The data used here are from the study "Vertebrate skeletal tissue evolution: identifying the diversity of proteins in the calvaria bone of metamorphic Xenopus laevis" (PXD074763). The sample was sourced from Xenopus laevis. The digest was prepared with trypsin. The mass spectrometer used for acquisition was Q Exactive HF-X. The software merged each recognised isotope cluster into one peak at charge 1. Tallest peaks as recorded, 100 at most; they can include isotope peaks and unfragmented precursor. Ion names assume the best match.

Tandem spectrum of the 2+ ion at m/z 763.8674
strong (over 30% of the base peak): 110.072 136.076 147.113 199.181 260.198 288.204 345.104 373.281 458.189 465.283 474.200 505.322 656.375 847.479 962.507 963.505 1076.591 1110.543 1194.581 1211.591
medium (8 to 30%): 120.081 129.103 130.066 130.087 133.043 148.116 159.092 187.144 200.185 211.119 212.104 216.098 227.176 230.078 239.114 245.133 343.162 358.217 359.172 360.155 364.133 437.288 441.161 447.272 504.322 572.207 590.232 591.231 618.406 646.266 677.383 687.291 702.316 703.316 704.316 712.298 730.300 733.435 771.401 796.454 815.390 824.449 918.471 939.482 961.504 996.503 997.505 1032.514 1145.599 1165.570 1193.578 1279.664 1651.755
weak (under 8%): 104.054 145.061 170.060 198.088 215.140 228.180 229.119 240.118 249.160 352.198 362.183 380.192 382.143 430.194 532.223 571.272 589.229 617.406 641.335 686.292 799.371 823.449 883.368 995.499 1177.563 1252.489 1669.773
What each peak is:
288.204,y2+
656.375,y6+
771.401,y7+
918.471,y8+
1032.514,y9+
1145.599,y10+
382.143,b3+
364.133,b3-H2O+
104.054,imm(M)
120.081,imm(F)
136.076,imm(Y)
Peptide candidates:
* MSYLNFDGPVDLR: good
Mods: none
Calculated mass: 1525.7235 Da
Explained intensity: 13%
Cleavages seen: 6 of 12
Species: Xenopus laevis
Order taken from the database: M1-Y3, G8-D11, L12-R13